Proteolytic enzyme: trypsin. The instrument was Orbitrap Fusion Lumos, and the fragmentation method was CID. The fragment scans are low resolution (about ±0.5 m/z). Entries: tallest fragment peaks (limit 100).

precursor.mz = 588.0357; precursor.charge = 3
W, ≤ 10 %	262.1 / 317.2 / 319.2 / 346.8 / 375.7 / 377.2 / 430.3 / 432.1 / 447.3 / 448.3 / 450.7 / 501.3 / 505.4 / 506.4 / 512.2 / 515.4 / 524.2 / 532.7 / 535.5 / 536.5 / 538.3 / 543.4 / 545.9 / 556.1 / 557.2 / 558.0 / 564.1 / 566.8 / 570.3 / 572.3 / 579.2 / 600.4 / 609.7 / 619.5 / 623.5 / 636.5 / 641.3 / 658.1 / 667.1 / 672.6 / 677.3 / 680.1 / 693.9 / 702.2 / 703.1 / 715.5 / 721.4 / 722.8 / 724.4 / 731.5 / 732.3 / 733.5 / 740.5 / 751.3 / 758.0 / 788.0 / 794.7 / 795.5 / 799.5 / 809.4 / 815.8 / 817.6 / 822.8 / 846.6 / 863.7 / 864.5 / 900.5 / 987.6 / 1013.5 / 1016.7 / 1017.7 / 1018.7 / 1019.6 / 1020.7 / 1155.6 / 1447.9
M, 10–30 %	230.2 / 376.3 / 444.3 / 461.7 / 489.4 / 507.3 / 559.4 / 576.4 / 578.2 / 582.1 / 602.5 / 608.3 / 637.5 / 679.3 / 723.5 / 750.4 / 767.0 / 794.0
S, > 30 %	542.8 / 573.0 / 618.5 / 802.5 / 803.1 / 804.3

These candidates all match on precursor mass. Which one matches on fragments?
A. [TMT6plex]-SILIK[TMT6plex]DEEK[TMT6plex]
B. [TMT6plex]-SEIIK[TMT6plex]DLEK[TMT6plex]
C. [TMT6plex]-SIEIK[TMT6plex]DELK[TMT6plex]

Pick C, [TMT6plex]-SIEIK[TMT6plex]DELK[TMT6plex]. b and y ions with a match: 11 for A, 13 for B and 16 for C.

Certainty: 0.99
Ions assigned:
317.2: b1+
376.3: y1+
377.2: y1+ isotope
430.3: b2+
489.4: y2+
515.4: b5++
545.9: y5++
559.4: b3+
573.0: b6++
582.1: p-H2O+++
600.4: y3-H2O+
602.5: y6++
618.5: y3+
619.5: y3+ isotope
637.5: b7++
667.1: y7++
672.6: b4+
693.9: b8++
723.5: y8++
733.5: y4+